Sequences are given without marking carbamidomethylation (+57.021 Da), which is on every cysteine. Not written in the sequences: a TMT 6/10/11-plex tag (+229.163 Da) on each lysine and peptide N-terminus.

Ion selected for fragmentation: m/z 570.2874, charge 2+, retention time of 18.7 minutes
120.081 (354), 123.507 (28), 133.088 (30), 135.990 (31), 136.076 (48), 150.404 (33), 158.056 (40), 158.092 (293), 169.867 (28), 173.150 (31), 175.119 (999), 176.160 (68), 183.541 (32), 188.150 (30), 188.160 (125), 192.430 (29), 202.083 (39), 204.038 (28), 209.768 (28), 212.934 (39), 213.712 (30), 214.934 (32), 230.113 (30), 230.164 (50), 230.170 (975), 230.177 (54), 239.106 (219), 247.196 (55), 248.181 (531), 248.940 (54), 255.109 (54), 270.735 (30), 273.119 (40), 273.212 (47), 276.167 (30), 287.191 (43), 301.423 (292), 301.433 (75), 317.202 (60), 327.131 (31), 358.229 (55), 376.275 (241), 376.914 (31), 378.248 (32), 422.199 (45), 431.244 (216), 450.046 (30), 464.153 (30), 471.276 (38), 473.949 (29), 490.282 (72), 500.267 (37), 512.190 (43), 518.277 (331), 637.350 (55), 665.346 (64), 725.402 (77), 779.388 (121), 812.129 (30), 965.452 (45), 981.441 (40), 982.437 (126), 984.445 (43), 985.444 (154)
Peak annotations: 175.119 = y1 | 230.170 = tag ion | 120.081 = F immonium | 518.277 = b3 | 158.092 = y1-NH3 | 431.244 = b2 | 779.388 = b5 | 490.282 = a3 | 665.346 = b4 | 317.202 = b1 | 637.350 = a4 | 965.452 = b7 | 273.119 = y2-NH3 | 500.267 = b3-H2O
Proposed peptide: SNSFNADR
P(correct): 95%
Modifications: only the fixed ones
Theoretical neutral mass: 1138.5570 Da
Intensity explained: 52%
Bond coverage: 6 of 7
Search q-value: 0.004
Stretches of unproven order: A6-D7

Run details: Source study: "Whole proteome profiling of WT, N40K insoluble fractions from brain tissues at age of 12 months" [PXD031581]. Derived from Mus musculus. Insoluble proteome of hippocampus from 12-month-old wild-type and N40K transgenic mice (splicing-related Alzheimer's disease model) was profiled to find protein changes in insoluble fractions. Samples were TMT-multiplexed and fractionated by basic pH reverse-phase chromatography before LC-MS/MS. Sample details: run type: fraction series; material: hippocampus; time: 12 months of age; extract: RIPA-insoluble fraction (8 M urea, 2% SDS); tmt mix: wild type and N40K transgenic; fraction: 29. Proteolysis was carried out with trypsin. Run on Q Exactive HF, fragmented with HCD.